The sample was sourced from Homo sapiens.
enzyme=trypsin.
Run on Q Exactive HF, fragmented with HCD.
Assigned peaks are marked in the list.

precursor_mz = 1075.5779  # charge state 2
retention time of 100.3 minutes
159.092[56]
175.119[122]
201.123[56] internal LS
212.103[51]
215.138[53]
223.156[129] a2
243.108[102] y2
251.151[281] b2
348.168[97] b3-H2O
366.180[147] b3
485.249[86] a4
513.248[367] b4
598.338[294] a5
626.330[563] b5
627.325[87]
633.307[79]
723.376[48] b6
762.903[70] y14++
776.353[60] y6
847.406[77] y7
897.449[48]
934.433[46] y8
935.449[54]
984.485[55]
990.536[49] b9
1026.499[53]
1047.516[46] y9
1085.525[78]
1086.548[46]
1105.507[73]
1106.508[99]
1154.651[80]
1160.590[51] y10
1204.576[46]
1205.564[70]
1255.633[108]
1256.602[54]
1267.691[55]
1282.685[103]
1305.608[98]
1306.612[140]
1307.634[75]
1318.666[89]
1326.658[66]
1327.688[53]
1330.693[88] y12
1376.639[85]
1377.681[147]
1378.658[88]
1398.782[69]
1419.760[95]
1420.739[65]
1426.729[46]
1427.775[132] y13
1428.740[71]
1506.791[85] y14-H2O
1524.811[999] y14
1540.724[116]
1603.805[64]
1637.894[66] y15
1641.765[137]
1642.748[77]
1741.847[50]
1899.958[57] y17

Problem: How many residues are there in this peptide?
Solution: Its length is 19 residues.

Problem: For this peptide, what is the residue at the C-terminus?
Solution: Serine (S).

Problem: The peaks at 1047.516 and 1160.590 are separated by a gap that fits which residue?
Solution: Measured gap 113.074 versus residue mass 113.084: a match to leucine or isoleucine (L/I).

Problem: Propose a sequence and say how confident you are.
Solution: HLDFLPPGLLLSAYLEQHS
Probability correct: 99%

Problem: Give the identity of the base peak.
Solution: m/z 1524.811 is identified as y14, representing the last 14 residues (PPGLLLSAYLEQHS), charge 1+.

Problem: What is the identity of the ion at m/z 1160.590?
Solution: It is y10 at m/z 1160.590: the last 10 residues (LLSAYLEQHS), charge 1+.

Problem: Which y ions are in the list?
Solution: y2, y6, y7, y8, y9, y10, y12, y13, y14, y15 and y17.